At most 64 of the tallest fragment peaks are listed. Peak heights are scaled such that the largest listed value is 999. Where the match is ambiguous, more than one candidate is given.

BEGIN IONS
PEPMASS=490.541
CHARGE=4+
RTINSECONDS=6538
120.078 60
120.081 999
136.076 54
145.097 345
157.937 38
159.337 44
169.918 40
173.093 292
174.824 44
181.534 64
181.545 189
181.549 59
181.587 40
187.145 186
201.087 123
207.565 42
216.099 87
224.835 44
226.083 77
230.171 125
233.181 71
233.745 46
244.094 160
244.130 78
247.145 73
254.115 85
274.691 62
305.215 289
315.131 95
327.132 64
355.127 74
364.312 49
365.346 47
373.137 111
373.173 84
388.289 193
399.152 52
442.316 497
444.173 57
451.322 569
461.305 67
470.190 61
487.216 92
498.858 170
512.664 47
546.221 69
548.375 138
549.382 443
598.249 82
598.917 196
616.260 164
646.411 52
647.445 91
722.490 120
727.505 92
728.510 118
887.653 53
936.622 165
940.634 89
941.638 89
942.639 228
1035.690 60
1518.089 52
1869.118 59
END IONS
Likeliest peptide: TAAENEFVTLK[TMTpro]K[TMTpro]
Confidence: 0.99
Modified residues: a TMTpro tag on K11 and a TMTpro tag on K12
Elemental formula: C76[13C]14H149N17[15N]4O26
Share of listed intensity explained: 62%
Bond coverage: 10 of 11
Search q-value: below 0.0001
Neutral mass: 1958.135 Da
Annotated peaks: 120.08 F immonium, 145.10 a2, 173.09 b2, 201.09 internal AE, 216.10 internal EN-CO, 226.08 internal EN-H2O, 244.09 internal EN, 244.13 b3, 247.15 internal FV, 305.22 intact tag, 315.13 internal AEN, 355.13 internal ENE-H2O, 373.14 internal ENE, 373.17 b4, 442.32 y2++, 444.17 internal AENE, 451.32 y1, 470.19 b5-NH3, 487.22 b5, 498.86 y3++, 549.38 y4++, 598.25 b6-H2O, 598.92 y5++, 616.26 b6, 647.45 internal TLK[TMTpro]

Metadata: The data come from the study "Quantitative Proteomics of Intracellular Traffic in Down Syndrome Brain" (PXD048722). Species sampled: Mus musculus. Recorded for this sample: strain: Ts65Dn x B6C3F1 offspring; material: cerebral cortex synaptic fraction; extract: Triton-insoluble synaptic fraction. Digested with trypsin. MS instrument: Orbitrap Fusion.